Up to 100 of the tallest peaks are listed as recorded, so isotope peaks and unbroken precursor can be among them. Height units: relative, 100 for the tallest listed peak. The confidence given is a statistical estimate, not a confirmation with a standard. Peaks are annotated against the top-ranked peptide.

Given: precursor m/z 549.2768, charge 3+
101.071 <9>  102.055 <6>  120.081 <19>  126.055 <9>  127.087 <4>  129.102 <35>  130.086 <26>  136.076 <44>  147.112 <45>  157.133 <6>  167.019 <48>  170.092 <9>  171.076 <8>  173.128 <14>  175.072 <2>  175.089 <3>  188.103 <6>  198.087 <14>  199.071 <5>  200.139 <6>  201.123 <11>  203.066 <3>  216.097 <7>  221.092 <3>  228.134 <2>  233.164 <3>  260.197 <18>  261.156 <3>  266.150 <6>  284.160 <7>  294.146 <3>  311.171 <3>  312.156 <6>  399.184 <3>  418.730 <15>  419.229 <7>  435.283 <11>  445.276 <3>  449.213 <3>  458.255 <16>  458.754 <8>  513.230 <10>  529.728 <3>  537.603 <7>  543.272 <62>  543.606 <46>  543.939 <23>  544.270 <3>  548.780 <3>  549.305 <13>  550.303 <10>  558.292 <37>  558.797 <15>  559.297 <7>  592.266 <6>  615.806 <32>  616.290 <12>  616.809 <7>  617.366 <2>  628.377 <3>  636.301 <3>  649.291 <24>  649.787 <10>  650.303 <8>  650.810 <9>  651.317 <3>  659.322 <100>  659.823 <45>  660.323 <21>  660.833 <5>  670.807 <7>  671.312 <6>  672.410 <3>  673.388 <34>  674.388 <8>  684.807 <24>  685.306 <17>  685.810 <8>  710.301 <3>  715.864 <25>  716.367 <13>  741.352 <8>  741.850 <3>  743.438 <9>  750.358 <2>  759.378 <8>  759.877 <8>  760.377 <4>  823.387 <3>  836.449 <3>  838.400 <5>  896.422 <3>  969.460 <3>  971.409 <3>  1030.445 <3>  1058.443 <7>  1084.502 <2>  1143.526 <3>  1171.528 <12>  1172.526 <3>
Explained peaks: 147.11: y1, 260.20: y2, 445.28: y4, 458.26: y8 2+, 558.29: y10 2+, 615.81: y11 2+, 659.32: y12 2+, 715.86: y13 2+, 759.38: y14 2+, 216.10: b2, 750.36: b14 2+, 129.10: y1-H2O, 130.09: y1-NH3, 650.81: y12-NH3 2+, 198.09: b2-H2O, 199.07: b2-NH3, 311.17: b3-H2O, 312.16: b3-NH3, 399.18: b4-NH3, 513.23: b5-H2O, 592.27: b11-H2O 2+, 649.29: b12-H2O 2+, 684.81: b13-H2O 2+, 741.35: b14-H2O 2+, 101.07: a1, 188.10: a2, 543.27: precursor-H2O 3+, 173.13: int SI-CO, 175.07: int SD-CO, 201.12: int SI, 203.07: int SD, 102.06: imm(E), 458.75: y8 2+ isotope, 543.61: precursor-H2O 3+ isotope, 543.94: precursor-H2O 3+ 2nd isotope, 544.27: precursor-H2O 3+ 3rd isotope, 558.80: y10 2+ isotope, 559.30: y10 2+ 2nd isotope, 649.79: b12-H2O 2+ isotope, 651.32: y12-NH3 2+ isotope, 659.82: y12 2+ isotope, 660.32: y12 2+ 2nd isotope, 685.31: b13-H2O 2+ isotope, 685.81: b13-H2O 2+ 2nd isotope, 716.37: y13 2+ isotope, 741.85: b14-H2O 2+ isotope, 759.88: y14 2+ isotope, 760.38: y14 2+ 2nd isotope
Peptide matches:
#1 QSISDAEQRGENALK (almost certain, 99%)
Calculated monoisotopic mass: 1644.8067 Da
Source protein: Keratin, type II cytoskeletal 1 (KRT1, P04264)
Residues: 424-438

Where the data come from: Sample organism: Homo sapiens. Sample conditions: method: Q Exactive, LC-MS/MS. The fragments were produced by HCD.